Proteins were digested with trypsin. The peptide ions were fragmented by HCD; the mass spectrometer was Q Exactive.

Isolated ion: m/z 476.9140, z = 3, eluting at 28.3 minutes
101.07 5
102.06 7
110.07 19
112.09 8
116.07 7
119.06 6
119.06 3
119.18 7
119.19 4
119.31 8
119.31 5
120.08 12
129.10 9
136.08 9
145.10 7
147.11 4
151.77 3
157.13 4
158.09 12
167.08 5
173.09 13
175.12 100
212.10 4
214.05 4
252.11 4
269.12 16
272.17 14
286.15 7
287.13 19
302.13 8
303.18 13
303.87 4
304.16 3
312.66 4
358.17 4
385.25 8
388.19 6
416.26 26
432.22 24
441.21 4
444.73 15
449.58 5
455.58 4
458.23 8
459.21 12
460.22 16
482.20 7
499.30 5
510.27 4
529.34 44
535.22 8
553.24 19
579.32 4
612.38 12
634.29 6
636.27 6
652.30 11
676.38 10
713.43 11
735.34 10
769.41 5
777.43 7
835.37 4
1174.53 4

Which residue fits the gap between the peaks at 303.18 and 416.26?
The distance between the peaks is 113.08, which fits the residue mass of leucine or isoleucine (L/I), 113.08.

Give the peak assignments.
175.12 [y1+] | 303.18 [y2+] | 416.26 [y3+] | 529.34 [y4+] | 676.38 [y5+] | 777.43 [y6+] | 252.11 [b3+] | 482.20 [b5+] | 553.24 [b6+] | 652.30 [b7+] | 158.09 [y1-NH3+] | 286.15 [y2-NH3+] | 612.38 [y5-CH4SO+] | 713.43 [y6-CH4SO+] | 535.22 [b6-H2O+] | 634.29 [b7-H2O+] | 735.34 [b8-H2O+] | 455.58 [precursor-CH4SO+++] | 302.13 [int. TEA] | 101.07 [immonium Q] | 102.06 [immonium E] | 110.07 [immonium H] | 112.09 [immonium R-NH3]

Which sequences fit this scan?
GGHTEAVTM[Oxidation]LLQR 99%

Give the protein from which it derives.
60 kDa lysophospholipase (ASPG, Q86U10), residues 444 to 456.

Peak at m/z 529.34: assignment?
m/z 529.34 represents y4+, namely the last 4 residues (LLQR), charge 1+.

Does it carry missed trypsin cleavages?
The peptide contains none.

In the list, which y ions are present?
y1, y2, y3, y4, y5 and y6.